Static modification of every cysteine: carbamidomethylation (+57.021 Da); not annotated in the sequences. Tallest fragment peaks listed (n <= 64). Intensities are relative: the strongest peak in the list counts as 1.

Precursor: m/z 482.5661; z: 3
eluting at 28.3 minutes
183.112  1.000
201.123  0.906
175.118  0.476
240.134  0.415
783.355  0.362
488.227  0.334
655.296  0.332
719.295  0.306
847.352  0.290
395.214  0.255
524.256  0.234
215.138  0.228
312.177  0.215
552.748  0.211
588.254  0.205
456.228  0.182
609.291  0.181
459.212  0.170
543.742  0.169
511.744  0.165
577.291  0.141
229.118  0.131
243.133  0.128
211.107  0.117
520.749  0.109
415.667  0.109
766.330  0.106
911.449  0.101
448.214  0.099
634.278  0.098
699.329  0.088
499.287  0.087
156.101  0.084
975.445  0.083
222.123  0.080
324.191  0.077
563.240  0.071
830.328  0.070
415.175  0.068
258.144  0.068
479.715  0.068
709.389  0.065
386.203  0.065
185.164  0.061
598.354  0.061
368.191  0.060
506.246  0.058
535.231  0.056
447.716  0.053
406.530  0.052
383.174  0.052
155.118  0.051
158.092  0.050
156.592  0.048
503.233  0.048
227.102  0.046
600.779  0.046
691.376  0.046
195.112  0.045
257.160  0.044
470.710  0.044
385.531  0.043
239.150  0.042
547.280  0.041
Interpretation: EVLEKQMEM(+15.99)HR (confidence 0.99)
Modified residues: oxidation on M9 | Theoretical neutral mass: 1444.6803 Da | Mass error: -2.6 ppm | Intensity explained: 74% | Measured neutral mass: 1444.676 Da | Residues whose order the peaks leave open: E1-V2
Fragment annotation: 201.123 a(2)+ | 175.118 y(1)+ | 240.134 internal EK-H2O | 783.355 y(6)-CH4SO+ | 488.227 y(7)++ | 655.296 y(5)-CH4SO+ | 719.295 y(5)+ | 847.352 y(6)+ | 395.214 y(3)-CH4SO+ | 524.256 y(4)-CH4SO+ | 215.138 internal LE-CO | 312.177 y(2)+ | 552.748 y(8)++ | 588.254 y(4)+ | 456.228 y(7)-CH4SO++ | 609.291 y(9)++ | 459.212 y(3)+ | 543.742 y(8)-H2O++ | 577.291 y(9)-CH4SO++ | 229.118 b(2)+ | 243.133 internal LE | 211.107 b(2)-H2O+ | 520.749 y(8)-CH4SO++ | 415.667 y(6)-NH3++ | 911.449 y(7)-CH4SO+ | 499.287 internal LEKQ | 975.445 y(7)+ | 324.191 b(3)-H2O+ | 830.328 y(6)-NH3+ | 415.175 y(6)-H2O++ | 258.144 internal EK | 479.715 y(7)-NH3++ | 709.389 b(6)-H2O+ | 386.203 internal EKQ | 368.191 internal EKQ-H2O | 406.530 y(9)+++ | 158.092 y(1)-NH3+ | 156.592 y(2)++ | 600.779 y(9)-NH3++ | 257.160 internal KQ

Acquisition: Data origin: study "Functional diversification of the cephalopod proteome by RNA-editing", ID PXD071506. Species listed for the study: Homo sapiens and Doryteuthis pealeii. Peptides were produced with trypsin as the protease. MS instrument: Orbitrap Exploris 480 | fragmentation: HCD.